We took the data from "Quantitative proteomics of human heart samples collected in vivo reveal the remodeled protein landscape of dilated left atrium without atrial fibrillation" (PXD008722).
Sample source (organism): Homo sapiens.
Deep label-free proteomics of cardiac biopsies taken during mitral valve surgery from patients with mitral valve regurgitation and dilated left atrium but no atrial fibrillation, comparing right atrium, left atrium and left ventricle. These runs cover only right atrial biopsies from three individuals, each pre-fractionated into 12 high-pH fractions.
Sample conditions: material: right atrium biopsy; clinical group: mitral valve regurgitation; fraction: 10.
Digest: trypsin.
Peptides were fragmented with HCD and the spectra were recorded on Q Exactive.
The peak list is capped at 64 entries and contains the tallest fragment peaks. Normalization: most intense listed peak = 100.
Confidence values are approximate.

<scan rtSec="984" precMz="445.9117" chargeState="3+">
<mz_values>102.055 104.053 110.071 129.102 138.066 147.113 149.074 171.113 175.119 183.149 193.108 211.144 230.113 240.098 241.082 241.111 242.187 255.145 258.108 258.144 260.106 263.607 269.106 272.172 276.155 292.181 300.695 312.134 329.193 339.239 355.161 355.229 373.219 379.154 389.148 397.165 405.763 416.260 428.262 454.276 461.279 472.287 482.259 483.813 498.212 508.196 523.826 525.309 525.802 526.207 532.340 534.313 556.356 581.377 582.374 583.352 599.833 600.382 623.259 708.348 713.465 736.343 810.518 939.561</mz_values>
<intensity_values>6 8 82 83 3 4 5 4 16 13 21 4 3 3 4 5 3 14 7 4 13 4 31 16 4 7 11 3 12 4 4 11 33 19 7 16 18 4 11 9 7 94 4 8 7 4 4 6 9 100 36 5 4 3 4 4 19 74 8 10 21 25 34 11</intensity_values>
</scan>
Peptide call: HMQEPLKVTPR
Confidence: 0.99
Could also be: nothing close
PTMs: none
Chemical formula: C58H98N18O16S
Calculated monoisotopic mass: 1334.7129 Da
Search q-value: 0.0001
From protein: Microtubule-associated protein 1A (MAP1A, P78559)
Residues: 684-694
Taxon: Homo sapiens
Fragment assignments:
immonium E	102.055
immonium M	104.053
immonium H	110.071
y(1)	175.119
internal PL-CO	183.149
internal PL	211.144
internal QE-CO	230.113
internal QE-H2O	240.098
a(2)	241.111
internal LK	242.187
y(2)-NH3	255.145
internal QE	258.108
internal MQ	260.106
b(4) 2+	263.607
b(2)	269.106
y(2)	272.172
y(5)-NH3 2+	292.181
y(5) 2+	300.695
b(5) 2+	312.134
internal PLK	339.239
internal QEP	355.161
y(3)	373.219
b(3)-H2O	379.154
internal MQE	389.148
b(3)	397.165
y(7) 2+	405.763
y(4)-H2O	454.276
y(8)-H2O 2+	461.279
y(4)	472.287
b(8) 2+	482.259
a(4)	498.212
b(4)-H2O	508.196
y(9)-H2O 2+	525.309
y(9)-NH3 2+	525.802
b(4)	526.207
y(9) 2+	534.313
y(5)-H2O	582.374
y(5)-NH3	583.352
y(10) 2+	599.833
y(5)	600.382
b(5)	623.259
a(6)	708.348
y(6)	713.465
b(6)	736.343
y(7)	810.518
y(8)	939.561